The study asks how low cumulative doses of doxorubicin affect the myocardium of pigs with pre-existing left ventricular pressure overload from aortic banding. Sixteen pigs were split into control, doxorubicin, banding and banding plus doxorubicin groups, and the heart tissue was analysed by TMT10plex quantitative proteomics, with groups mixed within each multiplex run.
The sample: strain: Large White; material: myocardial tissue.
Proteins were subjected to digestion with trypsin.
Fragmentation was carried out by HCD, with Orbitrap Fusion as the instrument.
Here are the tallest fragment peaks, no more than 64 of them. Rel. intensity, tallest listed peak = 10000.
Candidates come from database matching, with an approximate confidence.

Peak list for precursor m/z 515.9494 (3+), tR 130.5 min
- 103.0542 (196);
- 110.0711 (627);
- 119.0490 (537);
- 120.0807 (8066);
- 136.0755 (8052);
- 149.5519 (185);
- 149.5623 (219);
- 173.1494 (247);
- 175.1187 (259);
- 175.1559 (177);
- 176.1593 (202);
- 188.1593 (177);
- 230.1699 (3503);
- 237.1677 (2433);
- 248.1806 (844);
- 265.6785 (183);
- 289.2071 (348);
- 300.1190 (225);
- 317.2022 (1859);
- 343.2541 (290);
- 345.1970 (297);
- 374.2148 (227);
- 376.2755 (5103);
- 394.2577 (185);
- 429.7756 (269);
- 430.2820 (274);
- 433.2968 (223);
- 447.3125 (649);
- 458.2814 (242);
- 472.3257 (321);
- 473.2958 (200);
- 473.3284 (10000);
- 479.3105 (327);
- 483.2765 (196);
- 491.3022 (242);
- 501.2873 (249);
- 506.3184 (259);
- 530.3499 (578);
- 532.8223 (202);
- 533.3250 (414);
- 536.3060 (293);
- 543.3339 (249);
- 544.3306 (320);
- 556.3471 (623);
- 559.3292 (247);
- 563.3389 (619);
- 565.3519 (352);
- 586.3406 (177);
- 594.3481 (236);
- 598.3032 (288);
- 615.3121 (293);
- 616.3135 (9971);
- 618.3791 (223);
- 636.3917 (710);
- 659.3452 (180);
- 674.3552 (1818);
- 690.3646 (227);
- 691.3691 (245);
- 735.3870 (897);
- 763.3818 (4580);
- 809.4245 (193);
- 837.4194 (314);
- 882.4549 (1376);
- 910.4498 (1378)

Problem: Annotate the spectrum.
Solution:
- y1+ +K[TMT6plex], 376.2755
- y2+ +P, 473.3284
- y2++, 237.1677
- y3+ +Y, 636.3917
- b1+ +[TMT6plex]-S, 317.2022
- b3+ +PS, 501.2873
- b4+ +D, 616.3135
- b5+ +F, 763.3818
- b6+ +F, 910.4498
- y3-H2O+, 618.3791
- b3-H2O+, 483.2765
- b4-H2O+, 598.3032
- a1+, 289.2071
- a3+, 473.2958
- a5+, 735.3870
- a6+, 882.4549
- internal-PSD, 300.1190
- imm. F, 120.0807
- imm. Y, 136.0755
- whole tag, 230.1699

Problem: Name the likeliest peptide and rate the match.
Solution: [TMT6plex]-SPSDFFYPK[TMT6plex] 0.99

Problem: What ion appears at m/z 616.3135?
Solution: The ion b4+ accounts for m/z 616.3135: the first 4 residues (SPSD), charge 1+.

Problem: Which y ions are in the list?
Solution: y1, y2 and y3.

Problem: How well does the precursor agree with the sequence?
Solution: We calculate m/z 515.9500, so the error is -1.1 ppm.